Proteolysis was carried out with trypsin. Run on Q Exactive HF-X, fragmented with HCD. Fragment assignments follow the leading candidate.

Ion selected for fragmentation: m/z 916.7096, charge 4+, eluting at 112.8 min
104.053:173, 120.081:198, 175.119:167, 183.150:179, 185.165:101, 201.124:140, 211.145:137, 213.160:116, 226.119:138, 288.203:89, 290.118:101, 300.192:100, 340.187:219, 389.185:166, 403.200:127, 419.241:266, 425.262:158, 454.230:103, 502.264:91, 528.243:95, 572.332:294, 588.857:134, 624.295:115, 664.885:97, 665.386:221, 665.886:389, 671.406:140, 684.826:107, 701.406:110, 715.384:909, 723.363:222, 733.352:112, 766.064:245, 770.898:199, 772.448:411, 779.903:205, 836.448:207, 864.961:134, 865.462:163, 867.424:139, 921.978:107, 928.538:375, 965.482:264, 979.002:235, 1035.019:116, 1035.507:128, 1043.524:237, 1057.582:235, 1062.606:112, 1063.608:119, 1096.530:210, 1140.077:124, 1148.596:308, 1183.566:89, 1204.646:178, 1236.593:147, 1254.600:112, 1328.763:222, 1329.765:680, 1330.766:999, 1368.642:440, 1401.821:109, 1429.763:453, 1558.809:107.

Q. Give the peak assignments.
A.
- y1 +R, 175.119
- y2 +I, 288.203
- y3 +H, 425.262
- y4 +F, 572.332
- y5 +V, 671.406
- y6 +T, 772.448
- y8 +GV, 928.538
- y9 +E, 1057.582
- y10 +F, 1204.646
- y13 +PGA, 1429.763
- y13++, 715.384
- y14 +E, 1558.809
- y14++, 779.903
- y16++ +GI, 864.961
- y17++ +N, 921.978
- y18++ +N, 979.002
- y19++ +E, 1043.524
- y21++ +PL, 1148.596
- y21+++, 766.064
- b6, 624.295
- b7 +V, 723.363
- b8 +L, 836.448
- b9 +E, 965.482
- b10 +M, 1096.530
- b11 +S, 1183.566
- b12 +A, 1254.600
- b13 +N, 1368.642
- b13++, 684.826
- b14++ +P, 733.352
- y14-H2O++, 770.898
- y19-NH3++, 1035.019
- y21-NH3++, 1140.077
- b12-H2O, 1236.593
- int(PL-CO), 183.150
- int(VL-CO), 185.165
- int(VT), 201.124
- int(PL), 211.145
- int(VL), 213.160
- int(PGA), 226.119
- int(MSA), 290.118
- int(VTV), 300.192
- int(PLE), 340.187
- int(NPLE), 454.230
- M immonium, 104.053
- F immonium, 120.081
- y16++ isotope, 865.462

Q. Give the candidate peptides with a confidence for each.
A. GMNALHVLEMSANPLENNGIEPGAFEGVTVFHIR (99%)

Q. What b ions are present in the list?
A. b6, b7, b8, b9, b10, b11, b12, b13 and b14.

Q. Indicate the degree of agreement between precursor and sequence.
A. The m/z calculates to 916.7066, so the error is +3.3 ppm.

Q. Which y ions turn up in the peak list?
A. y1, y2, y3, y4, y5, y6, y8, y9, y10, y13, y14, y16, y17, y18, y19 and y21.

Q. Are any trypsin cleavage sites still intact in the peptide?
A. No site was missed.